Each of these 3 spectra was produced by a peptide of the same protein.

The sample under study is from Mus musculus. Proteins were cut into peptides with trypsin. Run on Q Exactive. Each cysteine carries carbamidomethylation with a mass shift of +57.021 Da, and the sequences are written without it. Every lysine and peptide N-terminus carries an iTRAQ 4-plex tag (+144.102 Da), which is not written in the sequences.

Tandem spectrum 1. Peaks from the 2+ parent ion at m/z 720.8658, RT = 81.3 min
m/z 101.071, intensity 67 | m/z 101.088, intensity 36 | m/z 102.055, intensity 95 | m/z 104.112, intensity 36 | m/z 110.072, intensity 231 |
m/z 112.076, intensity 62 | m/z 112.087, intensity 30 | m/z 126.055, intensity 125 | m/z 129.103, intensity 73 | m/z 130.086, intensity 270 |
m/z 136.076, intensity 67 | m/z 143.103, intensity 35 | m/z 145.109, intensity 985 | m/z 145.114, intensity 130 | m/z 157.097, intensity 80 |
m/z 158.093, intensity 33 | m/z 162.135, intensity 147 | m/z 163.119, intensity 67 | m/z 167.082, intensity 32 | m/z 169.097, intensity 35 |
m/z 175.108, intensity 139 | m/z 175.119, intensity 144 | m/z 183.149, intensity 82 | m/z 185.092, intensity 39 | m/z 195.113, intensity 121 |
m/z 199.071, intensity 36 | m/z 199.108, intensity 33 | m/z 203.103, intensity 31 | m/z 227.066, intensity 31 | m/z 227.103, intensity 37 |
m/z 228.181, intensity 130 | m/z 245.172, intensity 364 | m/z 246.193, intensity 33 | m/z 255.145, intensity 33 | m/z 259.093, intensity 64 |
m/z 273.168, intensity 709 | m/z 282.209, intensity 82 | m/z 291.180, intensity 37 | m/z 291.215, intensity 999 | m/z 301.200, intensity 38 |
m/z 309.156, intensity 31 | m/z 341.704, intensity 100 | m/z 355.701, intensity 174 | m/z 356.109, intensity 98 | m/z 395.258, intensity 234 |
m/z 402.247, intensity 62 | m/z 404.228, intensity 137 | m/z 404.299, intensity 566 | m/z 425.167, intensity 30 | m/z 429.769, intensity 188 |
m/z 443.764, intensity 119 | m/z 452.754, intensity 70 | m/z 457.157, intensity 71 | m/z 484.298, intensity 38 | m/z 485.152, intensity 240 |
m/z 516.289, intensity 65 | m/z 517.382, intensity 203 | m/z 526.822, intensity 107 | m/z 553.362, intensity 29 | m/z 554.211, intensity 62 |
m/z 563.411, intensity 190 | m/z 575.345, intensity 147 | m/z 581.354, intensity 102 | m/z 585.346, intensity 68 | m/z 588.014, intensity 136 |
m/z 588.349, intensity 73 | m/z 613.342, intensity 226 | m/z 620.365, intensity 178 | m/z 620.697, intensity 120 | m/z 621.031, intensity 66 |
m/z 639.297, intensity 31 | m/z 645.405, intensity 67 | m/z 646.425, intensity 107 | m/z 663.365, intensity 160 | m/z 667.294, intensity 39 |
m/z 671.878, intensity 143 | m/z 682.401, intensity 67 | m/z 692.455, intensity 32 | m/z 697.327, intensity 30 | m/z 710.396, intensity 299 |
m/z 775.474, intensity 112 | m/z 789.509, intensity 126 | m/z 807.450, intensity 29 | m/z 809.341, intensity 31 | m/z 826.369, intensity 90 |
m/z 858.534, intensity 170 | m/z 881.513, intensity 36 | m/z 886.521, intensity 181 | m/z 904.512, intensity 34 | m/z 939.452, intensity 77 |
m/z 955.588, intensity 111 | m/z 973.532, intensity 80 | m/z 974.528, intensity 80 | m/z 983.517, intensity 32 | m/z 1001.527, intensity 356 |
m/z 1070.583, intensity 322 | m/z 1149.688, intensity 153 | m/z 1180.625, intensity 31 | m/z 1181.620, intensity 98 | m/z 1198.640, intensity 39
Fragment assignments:
| m/z | ion |
|---|---|
| 291.215 | y1 |
| 404.299 | y2 |
| 517.382 | y3 |
| 646.425 | y4 |
| 775.474 | y5 |
| 904.512 | y6 |
| 452.754 | y6(2+) |
| 273.168 | b1 |
| 973.532 | y7-H3PO4 |
| 1070.583 | y8-H3PO4 |
| 697.327 | b5-H3PO4 |
| 826.369 | b6-H3PO4 |
| 939.452 | b7-H3PO4 |
| 245.172 | a1 |
| 671.878 | precursor-H3PO4(2+) |
| 101.071 | immonium Q |
| 102.055 | immonium E |
| 145.109 | cleaved tag |
| 974.528 | y7-H3PO4 isotope |
Ranked matches:
#1 QPS[+79.9663]EEEIIK [almost certain, 99%]

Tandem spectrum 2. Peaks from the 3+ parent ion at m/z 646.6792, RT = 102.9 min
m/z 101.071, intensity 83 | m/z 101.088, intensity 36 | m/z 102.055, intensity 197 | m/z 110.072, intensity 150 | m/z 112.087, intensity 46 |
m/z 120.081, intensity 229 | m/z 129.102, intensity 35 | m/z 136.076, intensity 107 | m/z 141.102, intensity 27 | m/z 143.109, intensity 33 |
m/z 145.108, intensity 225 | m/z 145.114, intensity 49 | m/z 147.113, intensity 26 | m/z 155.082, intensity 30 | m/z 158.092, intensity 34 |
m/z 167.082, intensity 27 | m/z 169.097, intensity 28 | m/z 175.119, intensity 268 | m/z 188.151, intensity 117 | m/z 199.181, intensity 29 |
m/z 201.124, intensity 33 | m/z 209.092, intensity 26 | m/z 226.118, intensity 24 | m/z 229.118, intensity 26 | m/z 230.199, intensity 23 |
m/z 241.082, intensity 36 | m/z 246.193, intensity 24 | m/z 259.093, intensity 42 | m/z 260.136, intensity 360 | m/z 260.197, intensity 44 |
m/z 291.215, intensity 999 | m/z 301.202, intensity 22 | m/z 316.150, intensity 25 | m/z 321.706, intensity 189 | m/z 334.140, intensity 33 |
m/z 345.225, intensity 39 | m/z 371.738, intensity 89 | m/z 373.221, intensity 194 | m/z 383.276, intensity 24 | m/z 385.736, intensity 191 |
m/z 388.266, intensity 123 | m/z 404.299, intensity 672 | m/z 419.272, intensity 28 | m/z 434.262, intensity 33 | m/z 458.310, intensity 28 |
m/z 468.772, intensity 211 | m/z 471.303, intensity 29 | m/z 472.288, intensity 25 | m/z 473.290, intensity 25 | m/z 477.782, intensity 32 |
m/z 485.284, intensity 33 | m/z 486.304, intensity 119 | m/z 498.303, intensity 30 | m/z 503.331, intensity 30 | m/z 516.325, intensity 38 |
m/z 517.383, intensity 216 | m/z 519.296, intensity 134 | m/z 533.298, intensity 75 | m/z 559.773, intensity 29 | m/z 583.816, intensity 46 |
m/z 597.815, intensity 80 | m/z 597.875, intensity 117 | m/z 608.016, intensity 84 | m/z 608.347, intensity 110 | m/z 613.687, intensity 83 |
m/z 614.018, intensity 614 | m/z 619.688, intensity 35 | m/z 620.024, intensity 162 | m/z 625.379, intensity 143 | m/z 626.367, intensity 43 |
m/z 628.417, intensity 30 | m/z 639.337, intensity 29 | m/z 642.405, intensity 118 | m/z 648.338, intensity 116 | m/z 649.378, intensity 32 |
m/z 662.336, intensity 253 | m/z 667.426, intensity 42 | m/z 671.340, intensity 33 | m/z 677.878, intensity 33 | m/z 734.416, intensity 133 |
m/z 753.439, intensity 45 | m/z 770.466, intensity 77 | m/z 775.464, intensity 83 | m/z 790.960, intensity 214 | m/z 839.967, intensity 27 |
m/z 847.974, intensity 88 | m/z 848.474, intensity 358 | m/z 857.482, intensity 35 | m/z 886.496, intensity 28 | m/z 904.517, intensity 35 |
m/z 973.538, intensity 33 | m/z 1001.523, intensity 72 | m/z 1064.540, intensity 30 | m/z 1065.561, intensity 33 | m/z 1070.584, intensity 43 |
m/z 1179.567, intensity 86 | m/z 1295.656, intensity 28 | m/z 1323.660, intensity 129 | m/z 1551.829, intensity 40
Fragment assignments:
| m/z | ion |
|---|---|
| 291.215 | y1 |
| 404.299 | y2 |
| 517.383 | y3 |
| 775.464 | y5 |
| 904.517 | y6 |
| 260.136 | b1 |
| 373.221 | b2 |
| 486.304 | b3 |
| 642.405 | b4 |
| 321.706 | b4(2+) |
| 770.466 | b5 |
| 385.736 | b5(2+) |
| 434.262 | b6(2+) |
| 628.417 | y4-H2O |
| 886.496 | y6-H2O |
| 973.538 | y7-H3PO4 |
| 1070.584 | y8-H3PO4 |
| 677.878 | y10-H3PO4(2+) |
| 734.416 | y11-H3PO4(2+) |
| 790.960 | y12-H3PO4(2+) |
| 625.379 | b4-NH3 |
| 753.439 | b5-NH3 |
| 468.772 | b7-H3PO4(2+) |
| 533.298 | b8-H3PO4(2+) |
| 597.815 | b9-H3PO4(2+) |
| 1323.660 | b10-H3PO4 |
| 662.336 | b10-H3PO4(2+) |
| 345.225 | a2 |
| 458.310 | a3 |
| 614.018 | precursor-H3PO4(3+) |
| 226.118 | QP internal |
| 241.082 | EE-H2O internal |
| 259.093 | EE internal |
| 383.276 | IIR internal |
| 101.071 | immonium Q |
| 102.055 | immonium E |
| 112.087 | immonium R-NH3 |
| 145.108 | cleaved tag |
Ranked matches:
#1 DIIRQPS[+79.9663]EEEIIK [almost certain, 99%]

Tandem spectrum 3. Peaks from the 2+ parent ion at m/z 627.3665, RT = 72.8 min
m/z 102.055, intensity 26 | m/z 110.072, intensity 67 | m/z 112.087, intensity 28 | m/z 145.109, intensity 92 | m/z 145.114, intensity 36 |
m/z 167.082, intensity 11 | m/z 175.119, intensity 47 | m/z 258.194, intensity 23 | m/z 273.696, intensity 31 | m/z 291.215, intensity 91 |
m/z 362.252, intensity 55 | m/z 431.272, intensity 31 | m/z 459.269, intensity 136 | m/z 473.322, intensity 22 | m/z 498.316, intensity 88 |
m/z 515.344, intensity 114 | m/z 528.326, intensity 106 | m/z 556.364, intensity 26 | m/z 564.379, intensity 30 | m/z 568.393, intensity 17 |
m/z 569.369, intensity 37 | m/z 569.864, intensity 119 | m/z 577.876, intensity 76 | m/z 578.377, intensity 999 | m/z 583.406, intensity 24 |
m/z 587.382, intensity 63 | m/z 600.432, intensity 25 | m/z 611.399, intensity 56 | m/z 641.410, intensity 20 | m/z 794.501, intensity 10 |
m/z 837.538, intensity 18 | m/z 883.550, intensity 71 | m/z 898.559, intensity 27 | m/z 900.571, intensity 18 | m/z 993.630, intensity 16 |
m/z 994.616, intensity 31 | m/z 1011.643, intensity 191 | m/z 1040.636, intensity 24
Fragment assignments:
| m/z | ion |
|---|---|
| 291.215 | y1 |
| 362.252 | y2 |
| 258.194 | b1 |
| 515.344 | b3 |
| 431.272 | y3-H3PO4 |
| 528.326 | y4-H3PO4 |
| 641.410 | y5-H3PO4 |
| 898.559 | y7-H3PO4 |
| 498.316 | b3-NH3 |
| 611.399 | b4-NH3 |
| 794.501 | b6-H3PO4 |
| 578.377 | precursor-H3PO4(2+) |
| 112.087 | immonium R-NH3 |
| 145.109 | cleaved tag |
Ranked matches:
#1 LTRIPS[+79.9663]AK [almost certain, 99%]

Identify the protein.
Astrocytic phosphoprotein PEA-15 (Pea15, Q62048).

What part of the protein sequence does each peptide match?
LTRIPSAK (99-106), DIIRQPSEEEIIK (110-122), QPSEEEIIK (114-122).

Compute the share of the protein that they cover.
Coverage: 21 of 130 residues, 16%.